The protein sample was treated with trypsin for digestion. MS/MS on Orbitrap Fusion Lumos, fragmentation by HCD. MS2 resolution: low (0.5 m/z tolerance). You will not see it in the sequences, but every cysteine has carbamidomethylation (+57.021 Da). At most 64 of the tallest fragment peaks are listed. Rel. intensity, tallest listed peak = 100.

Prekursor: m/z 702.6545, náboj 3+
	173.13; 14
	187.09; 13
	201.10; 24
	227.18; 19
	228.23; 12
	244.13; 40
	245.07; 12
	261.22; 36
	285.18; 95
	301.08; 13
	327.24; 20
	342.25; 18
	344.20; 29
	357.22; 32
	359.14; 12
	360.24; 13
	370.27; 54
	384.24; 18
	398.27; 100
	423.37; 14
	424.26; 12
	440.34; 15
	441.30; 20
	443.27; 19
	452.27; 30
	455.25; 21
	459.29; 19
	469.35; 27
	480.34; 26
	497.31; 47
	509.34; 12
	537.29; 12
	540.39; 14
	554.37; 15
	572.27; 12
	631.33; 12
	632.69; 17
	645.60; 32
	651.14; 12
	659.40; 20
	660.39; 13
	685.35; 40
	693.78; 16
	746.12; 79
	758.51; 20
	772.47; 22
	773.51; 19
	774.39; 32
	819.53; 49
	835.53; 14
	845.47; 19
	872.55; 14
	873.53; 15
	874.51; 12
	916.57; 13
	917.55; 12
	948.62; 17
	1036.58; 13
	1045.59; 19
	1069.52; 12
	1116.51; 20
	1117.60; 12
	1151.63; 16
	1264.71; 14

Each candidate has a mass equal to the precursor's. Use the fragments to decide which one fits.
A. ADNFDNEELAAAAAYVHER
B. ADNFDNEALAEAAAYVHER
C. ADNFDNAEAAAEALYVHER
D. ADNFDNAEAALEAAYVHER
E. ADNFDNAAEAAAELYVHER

B, which is ADNFDNEALAEAAAYVHER. The matched b and y ions number 10 for A, 12 for B, 6 for C, 9 for D and 7 for E.

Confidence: confident, 99%
Assignments: b2 at 187.09 | b3 at 301.08 | y7²⁺ or y3-H2O at 423.37 | y3 at 441.30 | y4 at 540.39 | b12²⁺ at 631.33 | y12²⁺ at 651.14 | y5-H2O at 685.35 | y14²⁺ at 772.47 | y6 at 774.39 | y7 at 845.47 | y8 at 916.57 | y9 at 1045.59 | y10 at 1116.51 | y10 13C at 1117.60